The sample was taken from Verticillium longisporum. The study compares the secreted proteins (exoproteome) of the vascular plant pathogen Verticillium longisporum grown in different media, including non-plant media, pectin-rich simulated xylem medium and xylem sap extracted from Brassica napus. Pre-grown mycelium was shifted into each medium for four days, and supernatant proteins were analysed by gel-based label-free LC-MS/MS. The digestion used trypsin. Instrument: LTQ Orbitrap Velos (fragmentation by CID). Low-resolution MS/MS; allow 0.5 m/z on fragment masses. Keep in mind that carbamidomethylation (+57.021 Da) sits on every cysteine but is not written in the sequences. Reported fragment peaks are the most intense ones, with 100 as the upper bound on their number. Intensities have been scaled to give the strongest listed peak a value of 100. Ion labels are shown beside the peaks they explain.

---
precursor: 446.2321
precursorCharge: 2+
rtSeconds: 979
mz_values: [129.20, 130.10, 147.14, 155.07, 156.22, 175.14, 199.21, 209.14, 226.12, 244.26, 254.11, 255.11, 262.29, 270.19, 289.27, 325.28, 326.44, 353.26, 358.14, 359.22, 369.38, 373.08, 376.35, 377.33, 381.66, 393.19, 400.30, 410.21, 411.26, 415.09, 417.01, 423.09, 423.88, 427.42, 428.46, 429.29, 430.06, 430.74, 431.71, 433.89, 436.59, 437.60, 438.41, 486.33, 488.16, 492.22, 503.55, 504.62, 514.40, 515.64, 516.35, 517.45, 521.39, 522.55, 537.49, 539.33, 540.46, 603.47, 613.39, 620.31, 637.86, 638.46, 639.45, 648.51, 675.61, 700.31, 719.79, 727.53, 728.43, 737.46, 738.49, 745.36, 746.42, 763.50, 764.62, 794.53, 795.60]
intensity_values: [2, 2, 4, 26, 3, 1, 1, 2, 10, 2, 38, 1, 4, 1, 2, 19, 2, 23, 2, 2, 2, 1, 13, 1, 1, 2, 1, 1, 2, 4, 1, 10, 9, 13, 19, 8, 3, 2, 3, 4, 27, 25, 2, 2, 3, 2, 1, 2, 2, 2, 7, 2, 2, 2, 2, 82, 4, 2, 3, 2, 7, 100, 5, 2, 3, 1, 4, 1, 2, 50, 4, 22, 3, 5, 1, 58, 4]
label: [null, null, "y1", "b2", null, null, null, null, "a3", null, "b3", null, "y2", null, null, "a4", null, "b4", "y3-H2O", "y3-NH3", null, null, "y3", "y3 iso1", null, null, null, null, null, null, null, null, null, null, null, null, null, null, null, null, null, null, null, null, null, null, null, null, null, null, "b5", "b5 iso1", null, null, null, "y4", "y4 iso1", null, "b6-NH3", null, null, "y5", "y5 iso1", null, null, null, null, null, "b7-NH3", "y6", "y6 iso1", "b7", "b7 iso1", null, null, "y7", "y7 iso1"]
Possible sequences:
1) PGVVYNDK (prob. 99%)
PTMs: none | Formula: C40H62N10O13 | Calculated monoisotopic mass: 890.4498 Da | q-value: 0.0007 | Precursor neutral mass: 890.450 Da | Peptide ends: one end was not made by the enzyme | Order taken from the database: none